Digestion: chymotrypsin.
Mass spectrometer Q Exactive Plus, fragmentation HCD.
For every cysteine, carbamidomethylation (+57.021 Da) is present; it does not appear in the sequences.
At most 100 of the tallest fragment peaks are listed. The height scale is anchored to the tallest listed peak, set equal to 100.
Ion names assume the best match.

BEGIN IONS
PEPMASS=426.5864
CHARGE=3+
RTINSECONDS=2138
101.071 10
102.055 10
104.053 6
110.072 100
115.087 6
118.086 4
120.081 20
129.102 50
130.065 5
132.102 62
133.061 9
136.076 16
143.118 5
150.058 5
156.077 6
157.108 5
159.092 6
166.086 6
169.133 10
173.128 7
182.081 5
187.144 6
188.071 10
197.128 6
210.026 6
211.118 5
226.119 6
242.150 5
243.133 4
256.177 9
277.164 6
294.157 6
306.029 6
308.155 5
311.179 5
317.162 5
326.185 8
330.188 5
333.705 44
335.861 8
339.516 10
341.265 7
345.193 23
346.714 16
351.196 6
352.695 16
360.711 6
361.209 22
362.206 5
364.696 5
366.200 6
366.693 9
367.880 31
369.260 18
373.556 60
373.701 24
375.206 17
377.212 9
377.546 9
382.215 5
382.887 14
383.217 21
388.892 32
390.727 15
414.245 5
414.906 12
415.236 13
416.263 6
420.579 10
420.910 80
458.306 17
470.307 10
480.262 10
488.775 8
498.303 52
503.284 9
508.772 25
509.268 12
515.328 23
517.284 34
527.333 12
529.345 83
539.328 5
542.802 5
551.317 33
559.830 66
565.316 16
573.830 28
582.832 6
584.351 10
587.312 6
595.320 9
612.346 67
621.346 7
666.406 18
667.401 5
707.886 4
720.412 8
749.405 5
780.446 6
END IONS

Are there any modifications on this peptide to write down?
None.

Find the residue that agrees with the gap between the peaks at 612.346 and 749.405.
The residue mass of histidine (H) is 137.059, which matches the gap of 137.059.

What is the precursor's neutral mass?
The m/z less the proton mass (1.00728), all multiplied by 3, is 1276.737 Da.

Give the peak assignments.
{"132.10": "y1", "458.31": "y4", "529.35": "y5", "666.41": "y6", "333.71": "y6++", "780.45": "y7", "390.73": "y7++", "256.18": "b2", "369.26": "b3", "498.30": "b4", "612.35": "b5", "749.41": "b6", "375.21": "b6++", "488.78": "b8++", "517.28": "b9++", "573.83": "b10++", "382.22": "y7-NH3++", "120.08": "b2-NH3++", "595.32": "b5-NH3", "366.20": "b6-H2O++", "366.69": "b6-NH3++", "480.26": "b8-NH3++", "508.77": "b9-NH3++", "565.32": "b10-NH3++", "341.27": "a3", "470.31": "a4", "584.35": "a5", "420.58": "prec-H2O+++", "420.91": "prec-NH3+++", "243.13": "int(LE)", "102.06": "imm(E)", "110.07": "imm(H)"}

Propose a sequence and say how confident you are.
RVLENHARGIL - firm, 99%

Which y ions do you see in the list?
y1, y4, y5, y6 and y7.

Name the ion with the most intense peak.
The ion imm(H) accounts for m/z 110.072: the immonium ion of histidine.

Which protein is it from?
Protein transport protein Sec31A (SEC31A, O94979), residues 254 to 264.

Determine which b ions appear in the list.
b2, b3, b4, b5, b6, b8, b9 and b10.